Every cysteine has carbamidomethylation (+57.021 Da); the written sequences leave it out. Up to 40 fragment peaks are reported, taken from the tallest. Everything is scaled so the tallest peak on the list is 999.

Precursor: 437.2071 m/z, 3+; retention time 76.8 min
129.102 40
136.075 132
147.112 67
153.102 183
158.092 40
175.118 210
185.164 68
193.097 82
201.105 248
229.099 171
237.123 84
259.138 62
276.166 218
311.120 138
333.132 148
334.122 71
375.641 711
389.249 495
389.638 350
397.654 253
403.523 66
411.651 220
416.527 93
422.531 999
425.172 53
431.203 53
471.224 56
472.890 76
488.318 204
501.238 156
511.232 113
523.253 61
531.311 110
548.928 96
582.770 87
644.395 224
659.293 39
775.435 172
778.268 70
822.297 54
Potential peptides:
1. TYYNLEVLTR plus a calcium ion in place of two protons (+37.947 Da), site not determined (good)
Measured neutral mass: 1308.599 Da
Ion assignments:
* 136.075 = Y immonium
* 158.092 = y1-NH3
* 175.118 = y1
* 237.123 = a2
* 259.138 = y2-NH3
* 276.166 = y2
* 389.249 = y3
* 403.523 = y9+++
* 431.203 = precursor-H2O+++
* 488.318 = y4
* 523.253 = y8++
* 822.297 = b6

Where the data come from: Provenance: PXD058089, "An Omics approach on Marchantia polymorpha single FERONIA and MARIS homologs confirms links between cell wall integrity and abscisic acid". Organism(s): Marchantia polymorpha. Experimental condition: run type: fraction series; material: thallus with rhizoids; pooled conditions: Tak-1, Tak-2, Mpfer-1, Mpmri-1; extract: strong cation exchange fractionation; fraction: SCX fraction 7. The digesting enzyme was trypsin. The fragmentation method was HCD, and the measurements were made on Q Exactive Plus.